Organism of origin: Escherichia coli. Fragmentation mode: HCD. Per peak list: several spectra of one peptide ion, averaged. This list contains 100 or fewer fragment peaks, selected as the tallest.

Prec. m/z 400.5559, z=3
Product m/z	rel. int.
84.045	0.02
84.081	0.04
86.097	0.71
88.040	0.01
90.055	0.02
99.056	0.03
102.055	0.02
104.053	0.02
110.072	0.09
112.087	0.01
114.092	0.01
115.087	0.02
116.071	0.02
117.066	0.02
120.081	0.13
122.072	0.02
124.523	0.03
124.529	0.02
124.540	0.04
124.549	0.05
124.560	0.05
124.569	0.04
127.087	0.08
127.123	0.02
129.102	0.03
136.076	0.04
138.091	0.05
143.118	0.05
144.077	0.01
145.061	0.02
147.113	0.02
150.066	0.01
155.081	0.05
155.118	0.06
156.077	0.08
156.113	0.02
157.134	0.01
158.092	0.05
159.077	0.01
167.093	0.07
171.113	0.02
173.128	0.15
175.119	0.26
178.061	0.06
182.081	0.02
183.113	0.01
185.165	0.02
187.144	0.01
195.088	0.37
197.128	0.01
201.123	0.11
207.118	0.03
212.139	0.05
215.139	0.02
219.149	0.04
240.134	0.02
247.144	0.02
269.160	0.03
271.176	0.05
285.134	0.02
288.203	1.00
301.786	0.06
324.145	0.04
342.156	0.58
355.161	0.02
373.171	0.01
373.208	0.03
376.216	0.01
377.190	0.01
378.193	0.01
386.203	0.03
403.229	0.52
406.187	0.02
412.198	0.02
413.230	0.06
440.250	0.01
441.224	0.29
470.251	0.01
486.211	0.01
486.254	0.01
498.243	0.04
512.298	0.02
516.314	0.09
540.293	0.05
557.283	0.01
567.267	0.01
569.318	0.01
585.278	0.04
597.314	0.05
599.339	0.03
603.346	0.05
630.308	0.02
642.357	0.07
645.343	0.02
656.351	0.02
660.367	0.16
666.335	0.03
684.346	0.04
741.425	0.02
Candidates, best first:
#1 GHFVVGSIDIR (near certain, 99%)
Mods: none
Calculated monoisotopic mass: 1198.6459 Da
Intensity explained: 76%
Bonds covered: 9 of 10
Source protein: HTH-type transcriptional regulator XynR (xynR, P77300)
Species: Escherichia coli
Stretches of unproven order: G1-H2
Identified fragments: 175.119 is y_1; 288.203 is y_2; 403.229 is y_3; 516.314 is y_4; 603.346 is y_5; 660.367 is y_6; 195.088 is b_2; 342.156 is b_3; 441.224 is b_4; 540.293 is b_5; 597.314 is b_6; 684.346 is b_7; 158.092 is y_1-NH3; 271.176 is y_2-NH3; 386.203 is y_3-NH3; 642.357 is y_6-H2O; 741.425 is y_7-H2O; 324.145 is b_3-H2O; 666.335 is b_7-H2O; 167.093 is a_2; 413.230 is a_4; 512.298 is a_5; 569.318 is a_6; 656.351 is a_7; 117.066 is int(GS-CO); 145.061 is int(GS); 173.128 is int(SI-CO); 183.113 is int(SI-H2O); 201.123 is int(SI); 219.149 is int(FV-CO); 247.144 is int(FV); 285.134 is int(HF); 373.171 is int(GSID); 86.097 is immonium L/I; 88.040 is immonium D; 110.072 is immonium H; 112.087 is immonium R-NH3; 120.081 is immonium F